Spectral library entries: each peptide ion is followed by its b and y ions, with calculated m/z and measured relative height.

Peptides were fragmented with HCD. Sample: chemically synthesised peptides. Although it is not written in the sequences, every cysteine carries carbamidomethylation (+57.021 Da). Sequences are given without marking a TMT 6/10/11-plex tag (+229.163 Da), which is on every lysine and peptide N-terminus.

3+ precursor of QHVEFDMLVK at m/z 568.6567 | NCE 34
120.0811 30 imm. F
248.1475 70 b2(2+)
297.6817 80 b3(2+)
358.2288 30 b1
362.2030 310 b4(2+)
376.2757 340 y1
435.7372 70 b5(2+)
475.3441 490 y2
493.2507 999 b6(2+)
495.2877 230 b2
558.7709 100 b7(2+)
588.4282 230 y3
594.3561 70 b3
615.3129 10 b8(2+)
719.4687 90 y4
723.3987 50 b4
834.4957 60 y5
870.4671 10 b5
981.5640 40 y6
985.4941 60 b6
1116.5345 20 b7

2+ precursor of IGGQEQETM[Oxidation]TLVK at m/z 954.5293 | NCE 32
343.2543 470 b1
376.2757 999 y1
400.2757 150 b2
457.2972 100 b3
475.3441 400 y2
585.3558 220 b4
588.4282 290 y3
689.4759 200 y4
714.3984 310 b5
836.5113 50 y5
842.4570 260 b6
937.5590 110 y6
971.4995 370 b7
1066.6016 40 y7
1072.5472 190 b8
1194.6602 60 y8
1219.5826 60 b9
1320.6302 70 b10
1323.7028 40 y9
1433.7144 100 b11
1451.7614 20 y10
1508.7827 20 y11
1532.7827 150 b12
1565.8042 130 y12

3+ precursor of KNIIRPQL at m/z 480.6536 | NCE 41
132.1019 80 y1
260.1605 40 y2
294.2177 140 b1(2+)
351.2392 609 b2(2+)
357.2133 200 y3
407.7812 999 b3(2+)
464.3232 350 b4(2+)
513.3143 120 y4
590.9001 50 b6(2+)
626.3984 120 y5
701.4710 40 b2
739.4825 40 y6
814.5551 30 b3
853.5254 120 y7
927.6392 20 b4

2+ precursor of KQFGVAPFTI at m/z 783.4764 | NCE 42
132.1019 66 y1
233.1496 237 y2
380.2180 26 y3
477.2708 66 y4
509.8261 999 b5(2+)
545.3447 894 b6(2+)
587.4281 276 b1
593.8711 53 b7(2+)
667.4053 39 b8(2+)
715.4867 158 b2
862.5551 131 b3
919.5765 395 b4
1018.6450 250 b5
1089.6821 145 b6

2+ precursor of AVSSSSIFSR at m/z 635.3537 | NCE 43
175.1190 959 y1
262.1510 200 y2
301.2073 859 b1
400.2757 450 b2
409.2194 150 y3
487.3078 240 b3
522.3035 70 y4
574.3398 220 b4
609.3355 90 y5
661.3718 519 b5
696.3675 110 y6
748.4039 999 b6
783.3995 120 y7
861.4879 210 b7
870.4316 240 y8
969.5000 220 y9
1008.5563 50 b8